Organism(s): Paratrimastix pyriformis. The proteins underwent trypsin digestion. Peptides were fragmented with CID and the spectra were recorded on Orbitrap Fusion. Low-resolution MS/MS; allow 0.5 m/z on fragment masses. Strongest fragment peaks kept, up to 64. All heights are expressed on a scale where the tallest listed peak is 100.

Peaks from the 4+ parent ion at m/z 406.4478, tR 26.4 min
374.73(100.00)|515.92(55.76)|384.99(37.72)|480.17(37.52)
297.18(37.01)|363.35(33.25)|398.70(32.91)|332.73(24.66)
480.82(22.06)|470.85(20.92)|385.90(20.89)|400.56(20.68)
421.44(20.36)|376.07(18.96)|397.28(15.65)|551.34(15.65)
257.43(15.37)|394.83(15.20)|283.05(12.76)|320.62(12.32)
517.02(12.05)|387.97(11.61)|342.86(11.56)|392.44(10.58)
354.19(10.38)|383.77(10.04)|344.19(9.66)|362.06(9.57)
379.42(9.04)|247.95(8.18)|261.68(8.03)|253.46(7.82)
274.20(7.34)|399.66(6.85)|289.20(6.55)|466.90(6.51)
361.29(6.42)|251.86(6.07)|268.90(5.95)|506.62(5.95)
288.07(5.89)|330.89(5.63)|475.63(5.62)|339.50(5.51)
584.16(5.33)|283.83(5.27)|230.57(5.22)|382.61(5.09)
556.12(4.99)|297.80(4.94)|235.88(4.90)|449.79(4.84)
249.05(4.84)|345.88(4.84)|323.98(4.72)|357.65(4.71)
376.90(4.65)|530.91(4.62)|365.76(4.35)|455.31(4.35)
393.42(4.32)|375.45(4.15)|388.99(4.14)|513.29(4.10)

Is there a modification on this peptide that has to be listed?
Yes, the following: carbamidomethylation on C4 and a TMT 6/10/11-plex tag on K12.

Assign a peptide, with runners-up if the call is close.
SHHC[Carbamidomethyl]AAYAPDHK[TMT6plex] [99%]

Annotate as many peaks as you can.
261.68 (b4^2), 297.18 (b5^2), 332.73 (b6^2 or b9^3), 344.19 (b3-18 or y7^3), 362.06 (b3), 363.35 (y4^2), 398.70 (y5^2), 480.17 (y6^2), 513.29 (y2), 515.92 (y7^2), 551.34 (y8^2)

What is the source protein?
Uncharacterized protein (PAPYR_7772, A0ABQ8UHE5), residues 638 to 649.